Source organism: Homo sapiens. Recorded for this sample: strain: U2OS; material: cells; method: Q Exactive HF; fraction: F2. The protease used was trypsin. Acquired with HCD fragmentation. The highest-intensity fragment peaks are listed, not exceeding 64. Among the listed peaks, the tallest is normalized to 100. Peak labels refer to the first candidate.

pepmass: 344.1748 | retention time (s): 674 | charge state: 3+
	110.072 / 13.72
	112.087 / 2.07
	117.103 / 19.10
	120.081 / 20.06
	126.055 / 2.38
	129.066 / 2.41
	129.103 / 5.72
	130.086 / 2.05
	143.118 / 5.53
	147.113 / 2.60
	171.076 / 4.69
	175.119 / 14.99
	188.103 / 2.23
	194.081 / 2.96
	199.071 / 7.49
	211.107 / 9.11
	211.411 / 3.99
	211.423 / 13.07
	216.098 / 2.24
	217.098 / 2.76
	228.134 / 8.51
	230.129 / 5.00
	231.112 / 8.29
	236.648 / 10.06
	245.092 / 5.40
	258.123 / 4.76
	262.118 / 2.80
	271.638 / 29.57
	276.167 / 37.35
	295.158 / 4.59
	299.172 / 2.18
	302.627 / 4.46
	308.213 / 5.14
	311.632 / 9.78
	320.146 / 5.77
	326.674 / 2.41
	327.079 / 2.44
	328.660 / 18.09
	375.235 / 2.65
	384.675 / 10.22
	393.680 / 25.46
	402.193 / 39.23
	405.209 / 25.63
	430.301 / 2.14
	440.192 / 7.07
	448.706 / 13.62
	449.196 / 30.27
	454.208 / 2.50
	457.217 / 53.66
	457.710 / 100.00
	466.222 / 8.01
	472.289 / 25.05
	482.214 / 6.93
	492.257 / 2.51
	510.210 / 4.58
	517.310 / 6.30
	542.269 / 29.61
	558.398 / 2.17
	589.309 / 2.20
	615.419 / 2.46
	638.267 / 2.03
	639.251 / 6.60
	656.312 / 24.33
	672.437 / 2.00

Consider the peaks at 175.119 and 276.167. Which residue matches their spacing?
Gap of 101.048 observed, consistent with residue mass 101.048 for threonine (T).

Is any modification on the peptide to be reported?
None to report.

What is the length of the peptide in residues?
The peptide has 8 residues.

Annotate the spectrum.
175.119 (y1), 276.167 (y2), 405.209 (y3), 542.269 (y4), 271.638 (y4++), 656.312 (y5), 328.660 (y5++), 402.193 (y6++), 466.222 (y7++), 228.134 (b2), 320.146 (y5-NH3++), 393.680 (y6-NH3++), 457.217 (y7-H2O++), 457.710 (y7-NH3++), 211.107 (b2-NH3), 262.118 (internal FN), 110.072 (imm H), 112.087 (imm R-NH3), 120.081 (imm F)

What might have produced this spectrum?
VQFNHETR
Certainty: 0.99

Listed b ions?
b2.